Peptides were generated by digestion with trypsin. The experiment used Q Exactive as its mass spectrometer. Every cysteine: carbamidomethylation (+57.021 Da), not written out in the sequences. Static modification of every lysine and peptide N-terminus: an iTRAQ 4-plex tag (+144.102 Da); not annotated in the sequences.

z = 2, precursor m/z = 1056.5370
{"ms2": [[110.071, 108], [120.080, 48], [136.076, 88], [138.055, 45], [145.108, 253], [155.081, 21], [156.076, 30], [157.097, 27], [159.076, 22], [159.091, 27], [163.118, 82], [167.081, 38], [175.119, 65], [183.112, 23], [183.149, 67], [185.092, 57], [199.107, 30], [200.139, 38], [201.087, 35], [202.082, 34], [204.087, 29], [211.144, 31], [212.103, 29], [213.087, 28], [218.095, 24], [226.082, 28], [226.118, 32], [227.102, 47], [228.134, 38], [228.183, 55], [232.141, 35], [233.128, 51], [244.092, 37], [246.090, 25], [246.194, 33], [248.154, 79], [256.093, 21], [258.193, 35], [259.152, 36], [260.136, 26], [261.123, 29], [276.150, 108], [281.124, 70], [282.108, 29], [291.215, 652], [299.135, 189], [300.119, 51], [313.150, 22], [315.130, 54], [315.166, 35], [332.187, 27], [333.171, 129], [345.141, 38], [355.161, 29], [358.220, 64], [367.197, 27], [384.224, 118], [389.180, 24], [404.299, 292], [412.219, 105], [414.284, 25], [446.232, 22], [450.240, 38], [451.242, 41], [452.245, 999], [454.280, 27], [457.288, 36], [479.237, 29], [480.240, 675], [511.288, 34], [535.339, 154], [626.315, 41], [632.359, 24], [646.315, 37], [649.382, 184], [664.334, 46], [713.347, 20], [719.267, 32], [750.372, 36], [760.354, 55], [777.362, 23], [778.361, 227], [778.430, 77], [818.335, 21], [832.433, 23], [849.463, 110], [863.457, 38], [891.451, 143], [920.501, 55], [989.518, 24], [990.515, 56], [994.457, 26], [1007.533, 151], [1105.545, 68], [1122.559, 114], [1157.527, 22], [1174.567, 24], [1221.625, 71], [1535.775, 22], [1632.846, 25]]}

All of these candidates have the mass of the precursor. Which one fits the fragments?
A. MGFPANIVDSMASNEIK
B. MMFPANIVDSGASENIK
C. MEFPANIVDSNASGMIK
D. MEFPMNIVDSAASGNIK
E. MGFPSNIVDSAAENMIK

MGFPSNIVDSAAENMIK, option E.

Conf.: 99%
Peak assignments: [(452.245, "a(3)"), (480.240, "b(3)"), (291.215, "y(1)"), (404.299, "y(2)"), (145.108, "whole tag"), (778.361, "b(6)"), (299.135, "internal PSN"), (649.382, "y(4)"), (535.339, "y(3)"), (1007.533, "y(8)"), (891.451, "b(7)"), (333.171, "b(2)"), (1122.559, "y(9)"), (849.463, "y(6)"), (276.150, "b(1)"), (412.219, "internal PSNI"), (248.154, "a(1)"), (778.430, "y(5)"), (1221.625, "y(10)"), (281.124, "internal PSN-H2O"), (1105.545, "b(9)"), (185.092, "internal PS"), (990.515, "b(8)"), (920.501, "y(7)"), (760.354, "b(6)-H2O"), (315.130, "internal AEN"), (120.080, "imm. F"), (626.315, "internal PSNIVD"), (167.081, "internal PS-H2O"), (345.141, "internal DSAA"), (863.457, "a(7)"), (200.139, "internal NI-CO"), (228.134, "internal NI"), (646.315, "b(5)-H2O"), (244.092, "internal EN"), (750.372, "a(6)"), (315.166, "internal SNI"), (201.087, "internal AE"), (202.082, "internal SN"), (511.288, "internal PSNIV"), (226.082, "internal EN-H2O"), (157.097, "internal PS-CO"), (1632.846, "y(14)"), (246.090, "internal NM"), (989.518, "y(8)-H2O"), (218.095, "internal NM-CO"), (1174.567, "b(10)-H2O"), (632.359, "y(4)-NH3"), (389.180, "internal GFPS"), (832.433, "y(6)-NH3"), (1535.775, "y(13)"), (159.076, "internal SA")]